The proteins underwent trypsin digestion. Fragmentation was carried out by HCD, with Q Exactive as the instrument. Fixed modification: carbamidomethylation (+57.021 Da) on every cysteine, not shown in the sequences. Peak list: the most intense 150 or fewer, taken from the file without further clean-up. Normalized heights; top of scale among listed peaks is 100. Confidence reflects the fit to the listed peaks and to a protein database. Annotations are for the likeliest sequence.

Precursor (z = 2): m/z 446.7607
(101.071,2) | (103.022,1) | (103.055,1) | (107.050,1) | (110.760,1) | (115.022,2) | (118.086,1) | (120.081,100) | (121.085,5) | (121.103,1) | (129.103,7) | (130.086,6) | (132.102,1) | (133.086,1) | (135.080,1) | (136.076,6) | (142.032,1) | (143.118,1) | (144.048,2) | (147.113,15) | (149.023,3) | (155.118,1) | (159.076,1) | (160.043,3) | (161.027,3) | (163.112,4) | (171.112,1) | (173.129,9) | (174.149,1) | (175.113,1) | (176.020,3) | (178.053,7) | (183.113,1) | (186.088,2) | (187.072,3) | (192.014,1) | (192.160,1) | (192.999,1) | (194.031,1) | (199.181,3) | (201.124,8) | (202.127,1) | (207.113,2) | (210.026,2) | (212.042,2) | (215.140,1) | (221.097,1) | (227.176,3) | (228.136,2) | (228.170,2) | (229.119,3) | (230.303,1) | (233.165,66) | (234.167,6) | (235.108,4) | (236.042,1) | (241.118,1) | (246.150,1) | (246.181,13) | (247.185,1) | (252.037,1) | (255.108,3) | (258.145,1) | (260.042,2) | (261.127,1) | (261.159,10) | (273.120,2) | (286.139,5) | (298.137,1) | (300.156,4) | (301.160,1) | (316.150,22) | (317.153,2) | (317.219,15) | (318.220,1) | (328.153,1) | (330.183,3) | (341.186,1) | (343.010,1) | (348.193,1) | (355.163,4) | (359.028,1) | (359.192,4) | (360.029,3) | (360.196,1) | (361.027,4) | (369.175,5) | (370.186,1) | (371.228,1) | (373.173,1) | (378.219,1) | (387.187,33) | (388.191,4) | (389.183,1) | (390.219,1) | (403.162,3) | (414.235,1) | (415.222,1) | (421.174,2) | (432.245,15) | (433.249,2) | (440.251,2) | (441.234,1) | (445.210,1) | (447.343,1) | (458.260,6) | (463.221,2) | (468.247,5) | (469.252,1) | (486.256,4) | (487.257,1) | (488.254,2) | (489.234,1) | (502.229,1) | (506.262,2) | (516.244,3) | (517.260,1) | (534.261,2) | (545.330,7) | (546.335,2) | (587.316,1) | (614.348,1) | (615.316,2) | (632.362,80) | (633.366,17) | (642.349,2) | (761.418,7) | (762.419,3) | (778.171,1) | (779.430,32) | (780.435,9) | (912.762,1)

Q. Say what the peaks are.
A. 120.081 = Imm-F | 121.085 = Imm-F isotope | 129.103 = y1-H2O | 130.086 = y1-NH3 | 143.118 = internal AV-CO | 147.113 = y1 | 159.076 = internal DA-CO | 171.112 = internal AV | 173.129 = internal SI-CO | 183.113 = internal SI-H2O | 187.072 = internal DA | 201.124 = internal SI | 202.127 = internal SI isotope | 207.113 = internal FS-CO | 228.170 = y2-H2O | 229.119 = internal ID | 233.165 = a2 | 234.167 = a2 isotope | 235.108 = internal FS | 246.181 = y2 | 247.185 = y2 isotope | 261.159 = b2 | 286.139 = internal DAV | 300.156 = internal IDA | 301.160 = internal IDA isotope | 316.150 = internal SID | 317.153 = internal SID isotope | 317.219 = y3 | 318.220 = y3 isotope | 330.183 = b3-H2O | 348.193 = b3 | 387.187 = internal SIDA | 388.191 = internal SIDA isotope | 390.219 = y7 2+ | 414.235 = y4-H2O | 415.222 = y4-NH3 | 432.245 = y4 | 433.249 = y4 isotope | 463.221 = internal FSID | 545.330 = y5 | 546.335 = y5 isotope | 614.348 = y6-H2O | 632.362 = y6 | 633.366 = y6 isotope | 761.418 = y7-H2O | 762.419 = y7-H2O isotope | 779.430 = y7 | 780.435 = y7 isotope

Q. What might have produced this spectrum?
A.
* LFSIDAVK 99%

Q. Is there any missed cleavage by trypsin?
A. None were missed.

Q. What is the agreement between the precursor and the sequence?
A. The calculated m/z equals 446.7606; accordingly, the error equals +0.3 ppm.

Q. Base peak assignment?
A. m/z 120.081 = Imm-F; the immonium ion of phenylalanine.

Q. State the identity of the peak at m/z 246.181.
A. The peak at m/z 246.181 belongs to y2, i.e. the last 2 residues (VK), charge 1+.